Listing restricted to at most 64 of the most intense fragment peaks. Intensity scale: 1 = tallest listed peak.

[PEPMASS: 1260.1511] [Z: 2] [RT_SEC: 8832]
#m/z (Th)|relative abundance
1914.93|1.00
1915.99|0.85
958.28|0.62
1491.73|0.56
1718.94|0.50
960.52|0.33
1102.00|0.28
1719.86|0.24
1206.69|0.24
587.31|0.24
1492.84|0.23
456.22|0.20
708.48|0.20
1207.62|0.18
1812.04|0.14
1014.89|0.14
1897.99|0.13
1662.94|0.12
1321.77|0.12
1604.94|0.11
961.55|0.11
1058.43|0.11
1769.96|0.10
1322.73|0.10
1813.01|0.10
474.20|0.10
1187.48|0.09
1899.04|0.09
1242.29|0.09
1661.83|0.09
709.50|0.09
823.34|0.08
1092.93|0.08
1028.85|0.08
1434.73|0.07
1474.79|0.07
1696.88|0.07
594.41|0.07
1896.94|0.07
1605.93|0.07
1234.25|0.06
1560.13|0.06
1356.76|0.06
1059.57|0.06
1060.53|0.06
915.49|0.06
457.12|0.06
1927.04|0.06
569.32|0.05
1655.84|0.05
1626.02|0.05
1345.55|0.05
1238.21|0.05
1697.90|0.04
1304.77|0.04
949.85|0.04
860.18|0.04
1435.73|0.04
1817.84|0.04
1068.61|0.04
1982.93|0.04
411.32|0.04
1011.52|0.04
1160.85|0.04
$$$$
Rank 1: (+57.02)-FLSSLPVGGIGLDFVHDNGYNLK
Conf.: very low
Other possibilities: (+57.02)-FLSSLPVGGLGLDFVHDNGYNLK, very low
Mass alone cannot separate the I and L versions.
Measured neutral mass: 2518.288 Da
Assignments (best match): 474.20 = b4-H2O, 587.31 = b5-H2O, 594.41 = y5, 708.48 = y6, 709.50 = y6 M+1, 823.34 = y7, 860.18 = y16^2, 915.49 = b9, 958.28 = y18^2, 960.52 = y8, 961.55 = y8 M+1, 1014.89 = y19^2, 1028.85 = b10, 1058.43 = y20^2, 1059.57 = y9, 1068.61 = b11-NH3, 1102.00 = y21^2, 1187.48 = b22^2, 1206.69 = y10, 1207.62 = y10 M+1, 1304.77 = y11-NH3, 1321.77 = y11, 1322.73 = y11 M+1, 1434.73 = y12, 1435.73 = y12 M+1, 1474.79 = y13-NH3, 1491.73 = y13, 1492.84 = y13 M+1, 1560.13 = b15, 1604.94 = y14, 1605.93 = y14 M+1, 1661.83 = y15, 1696.88 = b16, 1697.90 = b16 M+1, 1718.94 = y16, 1719.86 = y16 M+1, 1812.04 = b17, 1813.01 = b17 M+1, 1896.94 = y18-H2O, 1897.99 = y18-NH3, 1899.04 = y18-NH3 M+1, 1914.93 = y18, 1915.99 = y18 M+1

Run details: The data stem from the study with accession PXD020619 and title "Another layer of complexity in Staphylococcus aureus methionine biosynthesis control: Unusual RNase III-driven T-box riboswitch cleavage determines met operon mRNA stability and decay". This one is from Staphylococcus aureus subsp. aureus str. Newman. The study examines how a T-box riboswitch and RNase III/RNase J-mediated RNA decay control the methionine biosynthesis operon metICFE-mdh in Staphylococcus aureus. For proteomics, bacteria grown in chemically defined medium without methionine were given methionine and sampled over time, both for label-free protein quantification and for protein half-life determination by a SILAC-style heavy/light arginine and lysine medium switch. Conditions of this sample: strain: Newman; material: cells; medium: chemically defined medium without methionine; treatment: methionine addition after methionine deprivation; dose: 10 mM methionine; time: 240 min after methionine addition; method: Orbitrap Elite, label-free. Proteins were digested with trypsin. Note that fragmentation was by CID. Fragment m/z values are accurate only to about 0.5.